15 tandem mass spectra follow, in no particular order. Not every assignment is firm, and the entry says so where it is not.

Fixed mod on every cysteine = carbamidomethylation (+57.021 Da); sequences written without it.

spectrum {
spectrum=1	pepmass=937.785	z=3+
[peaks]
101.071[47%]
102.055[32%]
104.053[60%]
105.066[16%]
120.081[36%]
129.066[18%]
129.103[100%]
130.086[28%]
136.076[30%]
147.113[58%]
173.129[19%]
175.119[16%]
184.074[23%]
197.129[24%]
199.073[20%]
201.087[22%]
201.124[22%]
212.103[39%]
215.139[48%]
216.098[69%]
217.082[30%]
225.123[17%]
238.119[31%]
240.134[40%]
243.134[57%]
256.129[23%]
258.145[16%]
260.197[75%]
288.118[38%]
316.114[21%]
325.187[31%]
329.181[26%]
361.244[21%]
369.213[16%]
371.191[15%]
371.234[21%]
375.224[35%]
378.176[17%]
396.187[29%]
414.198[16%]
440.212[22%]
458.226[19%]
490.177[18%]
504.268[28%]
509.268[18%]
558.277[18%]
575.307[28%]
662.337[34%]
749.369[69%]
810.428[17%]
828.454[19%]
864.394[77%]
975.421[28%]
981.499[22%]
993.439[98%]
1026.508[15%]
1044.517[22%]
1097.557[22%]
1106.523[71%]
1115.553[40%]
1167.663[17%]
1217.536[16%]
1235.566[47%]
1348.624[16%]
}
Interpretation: SAPSAIPNIETFEGVSTEGGDDYITLK
Estimated confidence: 60%
Alternatives: anything else - 40%
Marked peaks: 129.103 is y1-H2O | 260.197 is y2 | 147.113 is y1 | 120.081 is immonium F | 102.055 is immonium E | 238.119 is b3-H2O | 136.076 is immonium Y | 396.187 is b5-H2O | 130.086 is y1-NH3 | 256.129 is b3 | 361.244 is y3 | 509.268 is b6-H2O | 414.198 is b5

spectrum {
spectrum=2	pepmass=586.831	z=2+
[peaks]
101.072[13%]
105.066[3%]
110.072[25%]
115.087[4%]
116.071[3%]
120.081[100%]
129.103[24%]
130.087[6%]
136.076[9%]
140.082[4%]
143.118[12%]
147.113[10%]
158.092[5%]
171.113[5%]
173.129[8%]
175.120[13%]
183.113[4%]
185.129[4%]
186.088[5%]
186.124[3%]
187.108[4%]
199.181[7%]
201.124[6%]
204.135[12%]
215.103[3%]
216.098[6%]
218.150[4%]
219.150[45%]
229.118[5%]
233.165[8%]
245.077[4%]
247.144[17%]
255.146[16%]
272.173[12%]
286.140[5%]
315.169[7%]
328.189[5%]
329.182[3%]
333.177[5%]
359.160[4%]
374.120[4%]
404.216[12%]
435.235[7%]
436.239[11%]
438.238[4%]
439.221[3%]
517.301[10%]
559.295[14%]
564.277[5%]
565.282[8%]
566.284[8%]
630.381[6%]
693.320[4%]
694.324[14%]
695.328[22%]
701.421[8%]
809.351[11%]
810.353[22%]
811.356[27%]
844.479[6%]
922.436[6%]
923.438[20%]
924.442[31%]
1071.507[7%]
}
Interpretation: LDRSALIQEK
Estimated confidence: 85%
Alternatives: anything else - 15%
Cleavages seen: 6 of 9
Marked peaks: 129.103 is y1-H2O | 101.072 is immonium Q | 404.216 is y3 | 517.301 is y4 | 147.113 is y1 | 701.421 is y6 | 201.124 is a2 | 630.381 is y5 | 130.087 is y1-NH3 | 229.118 is b2

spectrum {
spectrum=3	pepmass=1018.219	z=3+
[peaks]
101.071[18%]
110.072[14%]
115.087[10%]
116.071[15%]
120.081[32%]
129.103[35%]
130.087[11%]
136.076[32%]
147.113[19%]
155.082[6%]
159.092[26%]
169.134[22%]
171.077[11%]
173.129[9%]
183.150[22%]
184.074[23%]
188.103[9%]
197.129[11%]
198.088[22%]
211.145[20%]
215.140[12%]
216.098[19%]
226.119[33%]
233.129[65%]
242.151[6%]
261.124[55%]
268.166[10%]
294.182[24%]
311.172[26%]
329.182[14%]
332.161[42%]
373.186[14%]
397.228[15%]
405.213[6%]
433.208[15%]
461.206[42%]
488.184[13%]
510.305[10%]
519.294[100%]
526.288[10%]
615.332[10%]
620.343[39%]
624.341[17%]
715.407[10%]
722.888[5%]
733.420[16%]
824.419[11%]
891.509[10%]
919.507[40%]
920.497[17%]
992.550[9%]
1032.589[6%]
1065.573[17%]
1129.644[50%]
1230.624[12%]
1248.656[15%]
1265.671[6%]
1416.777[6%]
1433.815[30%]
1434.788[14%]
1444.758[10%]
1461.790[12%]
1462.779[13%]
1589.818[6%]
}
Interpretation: unassigned

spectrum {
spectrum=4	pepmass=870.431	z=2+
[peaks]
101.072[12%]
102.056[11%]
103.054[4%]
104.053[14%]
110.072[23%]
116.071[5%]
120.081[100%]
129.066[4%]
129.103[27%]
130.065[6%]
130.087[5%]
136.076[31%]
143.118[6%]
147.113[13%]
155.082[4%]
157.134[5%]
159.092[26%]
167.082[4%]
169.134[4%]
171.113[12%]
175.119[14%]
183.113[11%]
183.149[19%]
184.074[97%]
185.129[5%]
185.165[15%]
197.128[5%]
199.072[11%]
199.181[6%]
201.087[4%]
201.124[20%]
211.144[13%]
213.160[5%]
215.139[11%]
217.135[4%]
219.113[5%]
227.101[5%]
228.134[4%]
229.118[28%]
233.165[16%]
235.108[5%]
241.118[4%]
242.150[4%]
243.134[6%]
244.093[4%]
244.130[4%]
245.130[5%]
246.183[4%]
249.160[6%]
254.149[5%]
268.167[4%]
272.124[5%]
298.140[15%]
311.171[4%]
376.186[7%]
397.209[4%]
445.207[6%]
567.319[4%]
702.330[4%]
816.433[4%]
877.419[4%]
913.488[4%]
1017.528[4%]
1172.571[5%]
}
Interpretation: unassigned

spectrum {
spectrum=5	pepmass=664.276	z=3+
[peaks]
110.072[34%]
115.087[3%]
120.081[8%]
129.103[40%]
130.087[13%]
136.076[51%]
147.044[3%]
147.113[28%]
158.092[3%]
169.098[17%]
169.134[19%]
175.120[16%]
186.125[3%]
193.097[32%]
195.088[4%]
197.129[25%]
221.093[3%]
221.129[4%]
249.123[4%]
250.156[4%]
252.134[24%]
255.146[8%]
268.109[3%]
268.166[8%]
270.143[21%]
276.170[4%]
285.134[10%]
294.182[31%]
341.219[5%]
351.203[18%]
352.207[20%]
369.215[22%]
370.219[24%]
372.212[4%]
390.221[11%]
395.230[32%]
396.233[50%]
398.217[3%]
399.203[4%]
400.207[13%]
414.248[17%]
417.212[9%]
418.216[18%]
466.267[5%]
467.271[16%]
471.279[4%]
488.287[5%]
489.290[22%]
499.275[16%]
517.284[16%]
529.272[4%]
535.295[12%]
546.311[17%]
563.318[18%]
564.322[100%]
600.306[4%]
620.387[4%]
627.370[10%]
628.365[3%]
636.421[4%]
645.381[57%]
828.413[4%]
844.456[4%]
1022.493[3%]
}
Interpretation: unidentified

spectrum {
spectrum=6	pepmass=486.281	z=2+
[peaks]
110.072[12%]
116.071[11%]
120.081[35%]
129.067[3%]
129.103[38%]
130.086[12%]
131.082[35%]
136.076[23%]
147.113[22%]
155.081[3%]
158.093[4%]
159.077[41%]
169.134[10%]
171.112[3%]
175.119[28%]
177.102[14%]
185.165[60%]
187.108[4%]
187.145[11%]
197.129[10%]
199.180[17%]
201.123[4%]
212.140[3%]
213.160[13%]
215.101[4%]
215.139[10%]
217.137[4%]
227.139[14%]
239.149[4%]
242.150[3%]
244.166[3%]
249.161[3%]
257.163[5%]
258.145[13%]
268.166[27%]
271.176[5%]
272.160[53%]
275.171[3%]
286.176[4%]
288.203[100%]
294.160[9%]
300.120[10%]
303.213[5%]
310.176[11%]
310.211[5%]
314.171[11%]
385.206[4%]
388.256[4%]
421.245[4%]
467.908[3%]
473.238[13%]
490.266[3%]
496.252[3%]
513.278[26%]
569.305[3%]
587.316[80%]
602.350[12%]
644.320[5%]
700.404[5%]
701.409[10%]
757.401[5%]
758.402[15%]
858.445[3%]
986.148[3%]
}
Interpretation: SALIPSDIR
Estimated confidence: 90%
Cleavages seen: 6 of 8
Marked peaks: 288.203 is y2 | 587.316 is y5 | 272.160 is b3 | 159.077 is b2 | 131.082 is a2 | 175.119 is y1 | 473.238 is y4-NH3 | 300.120 is PSD internal | 294.160 is y5++ | 271.176 is y2-NH3 | 700.404 is y6 | 158.093 is y1-NH3 | 490.266 is y4 | 244.166 is a3 | 569.305 is y5-H2O

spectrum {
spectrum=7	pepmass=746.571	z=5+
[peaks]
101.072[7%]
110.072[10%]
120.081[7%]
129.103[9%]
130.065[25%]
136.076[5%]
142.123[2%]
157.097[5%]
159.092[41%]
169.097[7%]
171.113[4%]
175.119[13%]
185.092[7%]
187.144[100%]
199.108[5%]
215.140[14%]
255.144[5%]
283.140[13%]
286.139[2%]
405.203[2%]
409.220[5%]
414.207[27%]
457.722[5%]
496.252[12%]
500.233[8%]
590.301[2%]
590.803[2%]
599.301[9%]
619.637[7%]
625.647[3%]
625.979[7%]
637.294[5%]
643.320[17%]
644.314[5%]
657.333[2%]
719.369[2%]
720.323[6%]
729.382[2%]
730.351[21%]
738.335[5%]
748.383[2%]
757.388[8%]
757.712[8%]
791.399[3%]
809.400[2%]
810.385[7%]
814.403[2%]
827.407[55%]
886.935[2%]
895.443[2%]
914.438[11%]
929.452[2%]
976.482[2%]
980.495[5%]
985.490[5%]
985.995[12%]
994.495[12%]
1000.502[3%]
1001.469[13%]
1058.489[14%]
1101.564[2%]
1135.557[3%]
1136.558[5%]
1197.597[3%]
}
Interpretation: unknown

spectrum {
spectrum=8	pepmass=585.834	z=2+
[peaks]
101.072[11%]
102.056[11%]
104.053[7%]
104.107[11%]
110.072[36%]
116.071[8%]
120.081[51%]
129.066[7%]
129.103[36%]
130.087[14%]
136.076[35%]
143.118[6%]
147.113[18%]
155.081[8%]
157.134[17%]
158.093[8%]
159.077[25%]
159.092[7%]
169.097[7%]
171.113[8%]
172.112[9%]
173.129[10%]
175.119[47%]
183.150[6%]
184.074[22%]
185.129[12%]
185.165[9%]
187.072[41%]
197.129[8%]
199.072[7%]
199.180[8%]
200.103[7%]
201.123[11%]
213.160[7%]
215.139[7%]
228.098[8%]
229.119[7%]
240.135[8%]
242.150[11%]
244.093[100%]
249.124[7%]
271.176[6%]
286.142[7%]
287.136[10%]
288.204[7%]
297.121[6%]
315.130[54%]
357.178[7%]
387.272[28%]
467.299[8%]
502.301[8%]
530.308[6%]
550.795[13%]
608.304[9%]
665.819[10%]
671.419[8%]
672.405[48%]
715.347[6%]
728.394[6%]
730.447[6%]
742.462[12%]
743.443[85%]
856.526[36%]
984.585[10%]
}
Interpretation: ENAIVNRLNK
Estimated confidence: 55%
Alternatives: anything else - 45%
Marked peaks: 244.093 is b2 | 315.130 is b3 | 129.103 is y1-H2O | 147.113 is y1 | 130.087 is y1-NH3 | 102.056 is a1 | 287.136 is a3 | 297.121 is b3-H2O

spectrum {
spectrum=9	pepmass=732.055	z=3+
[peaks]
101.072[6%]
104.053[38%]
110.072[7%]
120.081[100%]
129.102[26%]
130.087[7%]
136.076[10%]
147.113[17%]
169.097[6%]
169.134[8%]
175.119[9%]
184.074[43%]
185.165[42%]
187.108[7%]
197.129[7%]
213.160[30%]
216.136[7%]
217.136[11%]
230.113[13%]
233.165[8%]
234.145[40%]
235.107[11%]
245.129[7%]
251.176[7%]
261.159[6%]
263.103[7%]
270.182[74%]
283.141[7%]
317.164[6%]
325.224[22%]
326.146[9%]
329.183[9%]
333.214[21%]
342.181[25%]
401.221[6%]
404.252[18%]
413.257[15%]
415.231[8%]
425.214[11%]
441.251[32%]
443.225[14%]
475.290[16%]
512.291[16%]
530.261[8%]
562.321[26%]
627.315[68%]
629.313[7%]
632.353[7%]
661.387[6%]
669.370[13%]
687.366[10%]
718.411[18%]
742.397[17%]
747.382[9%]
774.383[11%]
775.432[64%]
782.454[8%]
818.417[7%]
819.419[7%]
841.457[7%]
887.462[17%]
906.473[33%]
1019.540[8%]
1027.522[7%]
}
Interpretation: VLGMPPFVADFLMGGVSAAVSK with an M+1 precursor
Estimated confidence: 90%
Cleavages seen: 15 of 21
Marked peaks: 120.081 is immonium F | 270.182 is b3 | 627.315 is PPFVAD internal | 775.432 is y9 | 185.165 is a2 | 234.145 is y2 | 104.053 is immonium M | 906.473 is y10 | 441.251 is PPFV internal | 213.160 is b2 | 129.102 is y1-H2O | 562.321 is y6 | 342.181 is PPF internal | 333.214 is y3 | 404.252 is y4 | 718.411 is y8 | 742.397 is b7 | 147.113 is y1 | 475.290 is y5 | 512.291 is PPFVA internal | 230.113 is SAA internal | 217.136 is PF-CO internal | 235.107 is DF-CO internal | 329.183 is VSAA internal | 233.165 is FL-CO internal | 530.261 is PFVAD internal | 130.087 is y1-NH3 | 1027.522 is b10 | 187.108 is VS internal | 216.136 is y2-H2O | 263.103 is DF internal | 245.129 is PF internal | 661.387 is y7 | 261.159 is FL internal | 401.221 is b4 | 169.097 is VS-H2O internal

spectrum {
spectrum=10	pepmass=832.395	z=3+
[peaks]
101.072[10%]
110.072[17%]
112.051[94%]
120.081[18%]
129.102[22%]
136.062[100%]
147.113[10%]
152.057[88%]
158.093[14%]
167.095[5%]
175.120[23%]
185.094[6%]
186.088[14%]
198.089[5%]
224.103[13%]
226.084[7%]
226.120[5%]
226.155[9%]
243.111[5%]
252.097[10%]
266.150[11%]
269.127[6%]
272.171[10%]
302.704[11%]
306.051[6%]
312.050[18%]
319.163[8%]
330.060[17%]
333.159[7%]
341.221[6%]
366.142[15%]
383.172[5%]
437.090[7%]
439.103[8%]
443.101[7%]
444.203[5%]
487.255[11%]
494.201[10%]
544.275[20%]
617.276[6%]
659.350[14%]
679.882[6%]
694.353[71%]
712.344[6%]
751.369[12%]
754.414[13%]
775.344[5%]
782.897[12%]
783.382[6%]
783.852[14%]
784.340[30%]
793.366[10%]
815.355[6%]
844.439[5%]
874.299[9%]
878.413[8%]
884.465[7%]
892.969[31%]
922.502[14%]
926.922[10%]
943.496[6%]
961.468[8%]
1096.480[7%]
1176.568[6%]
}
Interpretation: no peptide assigned

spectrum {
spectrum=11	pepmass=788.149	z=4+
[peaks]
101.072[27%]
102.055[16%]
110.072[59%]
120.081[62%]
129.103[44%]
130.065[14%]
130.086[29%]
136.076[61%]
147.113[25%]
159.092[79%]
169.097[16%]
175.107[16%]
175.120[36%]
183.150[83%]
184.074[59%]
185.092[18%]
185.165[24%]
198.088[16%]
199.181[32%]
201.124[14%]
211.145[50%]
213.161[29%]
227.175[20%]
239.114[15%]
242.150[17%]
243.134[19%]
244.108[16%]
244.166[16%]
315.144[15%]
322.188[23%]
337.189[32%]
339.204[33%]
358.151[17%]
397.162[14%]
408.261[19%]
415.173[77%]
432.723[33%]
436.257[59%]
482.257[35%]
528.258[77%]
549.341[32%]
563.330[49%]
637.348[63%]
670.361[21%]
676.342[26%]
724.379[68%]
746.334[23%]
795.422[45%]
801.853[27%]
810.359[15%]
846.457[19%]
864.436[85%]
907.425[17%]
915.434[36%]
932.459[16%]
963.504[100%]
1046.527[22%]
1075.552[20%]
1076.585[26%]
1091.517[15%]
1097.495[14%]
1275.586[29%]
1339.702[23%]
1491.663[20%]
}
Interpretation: no reliable match

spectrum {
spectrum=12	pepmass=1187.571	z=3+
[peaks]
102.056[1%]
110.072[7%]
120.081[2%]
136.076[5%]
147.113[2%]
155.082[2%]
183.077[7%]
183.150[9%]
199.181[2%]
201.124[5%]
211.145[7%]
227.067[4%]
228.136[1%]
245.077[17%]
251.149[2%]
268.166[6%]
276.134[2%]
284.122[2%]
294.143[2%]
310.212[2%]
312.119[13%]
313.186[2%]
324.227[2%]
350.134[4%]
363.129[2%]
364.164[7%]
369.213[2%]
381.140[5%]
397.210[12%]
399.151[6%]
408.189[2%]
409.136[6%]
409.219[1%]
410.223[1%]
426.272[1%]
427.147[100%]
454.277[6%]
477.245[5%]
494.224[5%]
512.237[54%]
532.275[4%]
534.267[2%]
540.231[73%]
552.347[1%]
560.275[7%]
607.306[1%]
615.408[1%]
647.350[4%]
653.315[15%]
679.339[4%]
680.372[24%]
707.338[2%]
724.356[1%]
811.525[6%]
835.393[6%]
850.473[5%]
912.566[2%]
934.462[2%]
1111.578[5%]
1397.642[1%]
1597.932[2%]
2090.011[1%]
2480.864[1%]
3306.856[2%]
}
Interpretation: unassigned

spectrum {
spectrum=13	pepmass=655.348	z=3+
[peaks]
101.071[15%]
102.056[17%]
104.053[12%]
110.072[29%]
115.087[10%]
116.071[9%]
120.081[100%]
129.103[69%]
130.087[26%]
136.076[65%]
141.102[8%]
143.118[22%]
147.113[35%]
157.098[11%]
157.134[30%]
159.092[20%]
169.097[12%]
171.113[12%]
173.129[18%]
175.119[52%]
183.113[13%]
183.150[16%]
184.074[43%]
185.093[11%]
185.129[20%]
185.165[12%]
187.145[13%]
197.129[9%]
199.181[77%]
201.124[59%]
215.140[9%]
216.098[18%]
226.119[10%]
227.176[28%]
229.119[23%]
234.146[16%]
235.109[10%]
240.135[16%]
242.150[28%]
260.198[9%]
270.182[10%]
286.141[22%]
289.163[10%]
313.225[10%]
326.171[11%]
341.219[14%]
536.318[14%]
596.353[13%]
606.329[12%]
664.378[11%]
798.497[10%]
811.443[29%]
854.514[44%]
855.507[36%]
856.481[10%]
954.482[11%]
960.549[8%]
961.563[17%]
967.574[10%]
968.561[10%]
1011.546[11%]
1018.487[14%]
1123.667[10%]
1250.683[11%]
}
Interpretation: DLGISPMPAASIFQFITR
Estimated confidence: 90%
Cleavages seen: 8 of 17
Marked peaks: 120.081 is immonium F | 201.124 is a2 | 175.119 is y1 | 811.443 is y6 | 229.119 is b2 | 286.141 is b3 | 240.135 is PAA internal | 101.071 is immonium Q | 536.318 is y4 | 104.053 is immonium M | 1250.683 is y11 | 664.378 is y5 | 1011.546 is y8

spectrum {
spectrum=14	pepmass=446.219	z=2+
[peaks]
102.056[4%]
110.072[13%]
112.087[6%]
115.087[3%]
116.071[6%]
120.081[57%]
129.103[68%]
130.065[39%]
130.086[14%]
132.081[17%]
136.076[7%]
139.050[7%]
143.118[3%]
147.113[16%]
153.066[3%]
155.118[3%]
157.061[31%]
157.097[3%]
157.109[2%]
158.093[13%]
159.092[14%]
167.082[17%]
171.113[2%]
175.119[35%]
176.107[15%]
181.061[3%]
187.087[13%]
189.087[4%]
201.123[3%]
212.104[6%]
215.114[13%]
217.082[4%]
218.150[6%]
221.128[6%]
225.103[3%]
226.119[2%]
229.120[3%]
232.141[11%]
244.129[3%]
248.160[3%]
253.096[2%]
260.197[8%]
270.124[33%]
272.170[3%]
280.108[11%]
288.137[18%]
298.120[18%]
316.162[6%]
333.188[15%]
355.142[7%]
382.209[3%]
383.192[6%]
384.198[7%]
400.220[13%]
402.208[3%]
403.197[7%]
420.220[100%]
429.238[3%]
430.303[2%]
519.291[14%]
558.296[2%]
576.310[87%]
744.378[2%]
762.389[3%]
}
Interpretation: EWGVSTGR
Estimated confidence: 99%
Cleavages seen: 7 of 7
Marked peaks: 420.220 is y4 | 576.310 is y6 | 129.103 is GV-CO internal | 175.119 is y1 | 288.137 is a2 | 298.120 is b2-H2O | 333.188 is y3 | 159.092 is immonium W | 519.291 is y5 | 215.114 is y2-NH3 | 158.093 is y1-NH3 | 232.141 is y2 | 403.197 is y4-NH3 | 355.142 is b3-H2O | 316.162 is y3-NH3 | 112.087 is immonium R-NH3 | 102.056 is a1 | 189.087 is ST internal | 157.097 is GV internal | 244.129 is GVS internal | 762.389 is y7 | 402.208 is y4-H2O | 226.119 is GVS-H2O internal | 157.109 is y1-H2O | 558.296 is y6-H2O | 744.378 is y7-H2O

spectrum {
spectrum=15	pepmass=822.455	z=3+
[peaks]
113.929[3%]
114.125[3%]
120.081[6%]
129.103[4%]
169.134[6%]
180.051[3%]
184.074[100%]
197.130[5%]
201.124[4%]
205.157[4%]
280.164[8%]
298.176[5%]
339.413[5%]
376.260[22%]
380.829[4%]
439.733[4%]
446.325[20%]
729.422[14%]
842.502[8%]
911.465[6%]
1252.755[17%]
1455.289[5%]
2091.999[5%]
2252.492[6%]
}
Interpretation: not identified

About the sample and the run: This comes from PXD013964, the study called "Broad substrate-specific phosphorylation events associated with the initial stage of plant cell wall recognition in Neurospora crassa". Species sampled: Neurospora crassa. The protein sample was treated with trypsin for digestion. Instrument of acquisition: Q Exactive.